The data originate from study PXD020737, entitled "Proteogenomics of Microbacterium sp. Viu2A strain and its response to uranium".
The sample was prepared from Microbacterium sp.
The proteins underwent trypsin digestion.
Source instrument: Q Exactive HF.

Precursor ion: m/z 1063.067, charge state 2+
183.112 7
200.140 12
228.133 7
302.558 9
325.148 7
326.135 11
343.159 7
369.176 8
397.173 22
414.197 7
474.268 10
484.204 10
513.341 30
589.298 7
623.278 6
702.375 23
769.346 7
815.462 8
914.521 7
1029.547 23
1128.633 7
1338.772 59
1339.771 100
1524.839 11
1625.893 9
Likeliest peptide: QVDASTGQPLVDVILDQAGAK (prob. 90%)
Modifications: none | Molecular formula: C91H153N25O33 | Theoretical neutral mass: 2124.1063 Da | Backbone bonds with an ion: 11 of 20 | Order not shown by the fragments: Q1-V2, S5-Q8, P9-L10, Q17-K21
Annotation:
* 200.14 = a2
* 228.13 = b2
* 325.15 = b3-H2O
* 326.14 = b3-NH3
* 343.16 = b3
* 397.17 = b4-NH3
* 414.20 = b4
* 474.27 = y5
* 484.20 = b5-NH3
* 589.30 = y6
* 702.38 = y7
* 769.35 = b8-H2O
* 815.46 = y8
* 914.52 = y9
* 1029.55 = y10
* 1128.63 = y11
* 1338.77 = y13